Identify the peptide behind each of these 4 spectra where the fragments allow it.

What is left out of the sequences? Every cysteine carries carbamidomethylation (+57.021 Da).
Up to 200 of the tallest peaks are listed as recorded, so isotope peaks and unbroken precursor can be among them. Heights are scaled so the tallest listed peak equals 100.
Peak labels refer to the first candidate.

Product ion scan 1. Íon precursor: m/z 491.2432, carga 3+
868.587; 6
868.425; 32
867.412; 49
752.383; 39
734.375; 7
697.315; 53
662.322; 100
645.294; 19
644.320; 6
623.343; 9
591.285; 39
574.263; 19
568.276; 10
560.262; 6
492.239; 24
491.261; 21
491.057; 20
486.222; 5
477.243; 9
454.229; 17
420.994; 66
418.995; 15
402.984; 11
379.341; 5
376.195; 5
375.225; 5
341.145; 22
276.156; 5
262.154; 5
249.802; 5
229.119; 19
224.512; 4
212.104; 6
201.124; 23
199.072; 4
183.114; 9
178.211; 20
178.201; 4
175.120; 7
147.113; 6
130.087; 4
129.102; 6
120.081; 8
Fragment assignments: 175.120 = y1, 262.154 = y2, 376.195 = y3, 477.243 = y4, 591.285 = y5, 662.322 = y6, 212.104 = b2, 341.145 = b3, 454.229 = b4, 568.276 = b5, 697.315 = b6, 574.263 = y5-NH3, 644.320 = y6-H2O, 645.294 = y6-NH3, 486.222 = internal-EINE
Best candidate: PNEINEIANTNSR (99%)
Modified residues: none
Monoisotopic mass: 1470.7063 Da
Intensity explained: 43%
Stretches of unproven order: P1-N2

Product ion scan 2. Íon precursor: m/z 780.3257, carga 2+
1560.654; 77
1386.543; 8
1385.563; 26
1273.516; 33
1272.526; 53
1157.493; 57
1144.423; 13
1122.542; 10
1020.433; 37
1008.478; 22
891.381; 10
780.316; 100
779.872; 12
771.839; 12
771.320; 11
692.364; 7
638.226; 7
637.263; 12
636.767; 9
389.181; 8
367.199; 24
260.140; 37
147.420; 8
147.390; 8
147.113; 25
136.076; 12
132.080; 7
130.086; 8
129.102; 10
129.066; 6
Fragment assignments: 147.113 = y1, 367.199 = y3, 891.381 = y7, 1020.433 = y8, 1157.493 = y9, 1272.526 = y10, 636.767 = y10++, 129.102 = y1-H2O, 130.086 = y1-NH3, 260.140 = a2, 771.320 = p-H2O++, 136.076 = immonium Y, 637.263 = y10++ iso1
Best candidate: TWDHEELMEGYK with a sodium ion in place of a proton (+21.982 Da); the site is not settled (90%)

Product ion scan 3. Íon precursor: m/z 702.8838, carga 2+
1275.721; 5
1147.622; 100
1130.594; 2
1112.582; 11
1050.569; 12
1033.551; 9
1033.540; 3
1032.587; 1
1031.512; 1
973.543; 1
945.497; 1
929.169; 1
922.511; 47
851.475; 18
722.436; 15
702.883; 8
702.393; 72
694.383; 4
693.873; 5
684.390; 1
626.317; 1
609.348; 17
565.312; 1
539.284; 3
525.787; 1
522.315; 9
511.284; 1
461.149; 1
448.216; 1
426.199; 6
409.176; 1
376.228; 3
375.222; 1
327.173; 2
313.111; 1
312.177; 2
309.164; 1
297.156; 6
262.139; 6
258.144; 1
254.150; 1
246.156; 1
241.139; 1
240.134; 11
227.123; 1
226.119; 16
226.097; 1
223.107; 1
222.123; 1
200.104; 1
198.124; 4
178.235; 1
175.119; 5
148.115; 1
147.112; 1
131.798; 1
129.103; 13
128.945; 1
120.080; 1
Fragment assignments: 175.119 = y1, 312.177 = y2, 522.315 = y4, 609.348 = y5, 722.436 = y6, 851.475 = y7, 922.511 = y8, 1050.569 = y9, 525.787 = y9++, 1147.622 = y10, 1275.721 = y11, 258.144 = b2, 1033.540 = y9-NH3, 1130.594 = y10-NH3, 565.312 = y10-H2O++, 240.134 = b2-H2O, 693.873 = p-H2O++, 702.883 = p++, 198.124 = internal-PQ-CO, 200.104 = internal-QA, 226.119 = internal-PQ, 297.156 = internal-PQA, 426.199 = internal-PQAE, 539.284 = internal-PQAEI, 626.317 = internal-PQAEIS, 227.123 = internal-PQ iso1, 241.139 = b2-H2O iso1
Best candidate: EKPQAEISPIHR (99%)
Modified residues: none
Monoisotopic mass: 1403.7521 Da
Intensity explained: 68%
Stretches of unproven order: P9-I10

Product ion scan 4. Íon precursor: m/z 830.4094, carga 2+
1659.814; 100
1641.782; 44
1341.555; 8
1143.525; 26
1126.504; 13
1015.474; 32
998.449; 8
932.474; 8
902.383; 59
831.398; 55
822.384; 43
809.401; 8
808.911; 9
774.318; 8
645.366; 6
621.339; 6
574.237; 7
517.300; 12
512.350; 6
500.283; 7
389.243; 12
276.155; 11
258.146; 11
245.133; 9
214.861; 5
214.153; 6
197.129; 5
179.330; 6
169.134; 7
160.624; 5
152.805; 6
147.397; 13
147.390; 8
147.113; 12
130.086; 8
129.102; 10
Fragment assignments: 147.113 = y1, 276.155 = y2, 389.243 = y3, 517.300 = y4, 645.366 = y5, 574.237 = b4, 774.318 = b6, 902.383 = b7, 1015.474 = b8, 1143.525 = b9, 129.102 = y1-H2O, 130.086 = y1-NH3, 258.146 = y2-H2O, 500.283 = y4-NH3, 998.449 = b8-NH3, 1126.504 = b9-NH3, 1659.814 = p
Best candidate: [Carbamyl]-RNEMAEQLQQLEK (65%)

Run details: The study covers Spodoptera frugiperda and Trichoplusia ni. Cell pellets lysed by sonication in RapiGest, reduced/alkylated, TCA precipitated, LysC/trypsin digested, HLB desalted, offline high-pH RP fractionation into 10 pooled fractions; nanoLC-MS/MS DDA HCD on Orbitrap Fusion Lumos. The sample was digested using trypsin. Charge deconvolution was applied to those fragments whose charge was readable.